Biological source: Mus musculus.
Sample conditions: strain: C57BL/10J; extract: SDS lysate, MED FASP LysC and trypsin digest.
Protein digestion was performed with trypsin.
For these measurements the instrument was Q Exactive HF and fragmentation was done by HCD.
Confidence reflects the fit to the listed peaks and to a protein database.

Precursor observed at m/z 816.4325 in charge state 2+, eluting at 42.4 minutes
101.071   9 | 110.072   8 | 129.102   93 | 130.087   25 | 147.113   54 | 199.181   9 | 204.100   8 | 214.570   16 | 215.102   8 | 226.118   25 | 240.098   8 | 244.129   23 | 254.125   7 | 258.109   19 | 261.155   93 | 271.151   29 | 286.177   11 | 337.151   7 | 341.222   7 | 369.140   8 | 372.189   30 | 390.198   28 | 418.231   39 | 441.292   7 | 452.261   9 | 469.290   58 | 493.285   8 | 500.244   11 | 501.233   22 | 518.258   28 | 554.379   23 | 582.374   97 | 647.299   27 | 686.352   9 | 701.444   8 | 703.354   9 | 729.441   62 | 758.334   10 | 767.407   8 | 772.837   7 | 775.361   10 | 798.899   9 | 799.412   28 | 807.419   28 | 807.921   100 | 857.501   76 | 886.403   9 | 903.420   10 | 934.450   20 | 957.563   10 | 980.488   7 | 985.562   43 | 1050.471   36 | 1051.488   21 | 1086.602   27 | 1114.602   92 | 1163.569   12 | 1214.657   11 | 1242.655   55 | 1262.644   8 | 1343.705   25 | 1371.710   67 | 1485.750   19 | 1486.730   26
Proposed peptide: GGRVVIFQQEQENK (very high)
Mods: none; Molecular formula: C70H114N22O23; Error: +4.7 ppm; Backbone bonds with an ion: 11 of 13; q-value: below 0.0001; Protein match: Serine/threonine-protein phosphatase 2A 55 kDa regulatory subunit B alpha isoform (Ppp2r2a, Q6P1F6); Location: 49-62; Taxon: Mus musculus
Assigned peaks:
101.07	Q immonium
129.10	y1-H2O
130.09	y1-NH3
147.11	y1
240.10	internal-QE-H2O
244.13	y2-NH3
254.13	b3-NH3
258.11	internal-QE
261.16	y2
271.15	b3
372.19	y3-H2O
390.20	y3
441.29	a5
452.26	b5-NH3
469.29	b5
493.29	b9++
500.24	y4-H2O
501.23	y4-NH3
518.26	y4
554.38	a6
582.37	b6
647.30	y5
686.35	b12++
701.44	a7
729.44	b7
758.33	y6-NH3
775.36	y6
807.42	p-H2O++
807.92	p-NH3++
857.50	b8
886.40	y7-NH3
903.42	y7
957.56	a9
985.56	b9
1050.47	y8
1086.60	a10
1114.60	b10
1163.57	y9
1242.66	b11
1262.64	y10
1343.71	y11-H2O
1371.71	b12
1485.75	b13